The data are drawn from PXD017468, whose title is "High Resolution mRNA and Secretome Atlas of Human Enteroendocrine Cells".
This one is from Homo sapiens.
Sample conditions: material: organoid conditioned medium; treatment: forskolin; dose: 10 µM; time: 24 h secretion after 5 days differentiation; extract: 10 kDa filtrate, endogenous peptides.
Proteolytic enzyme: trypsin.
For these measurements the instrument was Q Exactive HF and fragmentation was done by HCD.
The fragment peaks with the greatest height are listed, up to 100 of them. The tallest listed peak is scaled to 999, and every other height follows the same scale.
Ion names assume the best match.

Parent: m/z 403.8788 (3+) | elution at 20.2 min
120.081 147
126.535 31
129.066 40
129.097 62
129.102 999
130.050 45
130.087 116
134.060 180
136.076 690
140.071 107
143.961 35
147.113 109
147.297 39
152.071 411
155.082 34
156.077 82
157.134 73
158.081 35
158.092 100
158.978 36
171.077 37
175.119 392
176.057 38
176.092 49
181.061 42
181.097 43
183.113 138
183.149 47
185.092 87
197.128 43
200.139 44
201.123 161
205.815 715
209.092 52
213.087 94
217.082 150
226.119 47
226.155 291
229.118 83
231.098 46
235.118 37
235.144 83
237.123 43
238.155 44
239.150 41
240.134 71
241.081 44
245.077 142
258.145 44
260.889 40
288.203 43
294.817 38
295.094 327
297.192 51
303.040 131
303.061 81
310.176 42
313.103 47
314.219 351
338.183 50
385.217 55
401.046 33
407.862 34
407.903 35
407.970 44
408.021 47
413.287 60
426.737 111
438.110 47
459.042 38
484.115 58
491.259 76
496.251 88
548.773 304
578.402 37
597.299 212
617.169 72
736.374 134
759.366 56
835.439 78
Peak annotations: 175.119: y1, 338.183: y2, 496.251: y4, 597.299: y5, 426.737: y7 2+, 491.259: y8 2+, 548.773: y9 2+, 229.118: b2, 158.092: y1-NH3, 736.374: y6-NH3, 835.439: y7-NH3, 201.123: a2, 385.217: internal-EVR, 136.076: immonium Y
Proposed peptide: IDEVRTGTYR (secure)
PTMs: none
Molecular formula: C51H84N16O18
Residues whose order the peaks leave open: V4-R5, G7-T8